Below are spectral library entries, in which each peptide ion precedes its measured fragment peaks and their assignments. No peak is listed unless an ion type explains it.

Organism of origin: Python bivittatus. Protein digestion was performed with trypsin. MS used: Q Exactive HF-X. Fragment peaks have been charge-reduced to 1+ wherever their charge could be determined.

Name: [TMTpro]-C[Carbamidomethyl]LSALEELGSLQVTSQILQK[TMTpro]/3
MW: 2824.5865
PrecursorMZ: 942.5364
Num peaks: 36
200.139 5 internal-QV-CO
201.123 7 internal-LS
228.134 6 internal-QV
242.150 12 internal-LQ
243.134 6 internal-LE
259.092 13 internal-EE
305.214 15 cleaved tag
317.145 4 internal-TSQ
329.181 9 internal-SLQ
341.217 6 internal-LQV
372.177 6 internal-LEE
451.320 86 y1
465.246 6 b1
562.349 13 y2-NH3
578.328 4 b2
579.378 41 y2
665.359 9 b3
692.463 60 y3
736.398 35 b4
805.545 22 y4
849.482 63 b5
933.603 8 y5
978.523 66 b6
1003.610 4 y6-NH3
1020.635 18 y6
1107.567 100 b7
1121.686 35 y7
1220.649 48 b8
1220.746 11 y8
1277.669 22 b9
1346.691 32 b10-H2O
1348.808 8 y9
1364.699 13 b10
1459.781 5 b11-H2O
1460.766 5 b11-H2O iso1
1704.921 17 b13
ID confidence: very high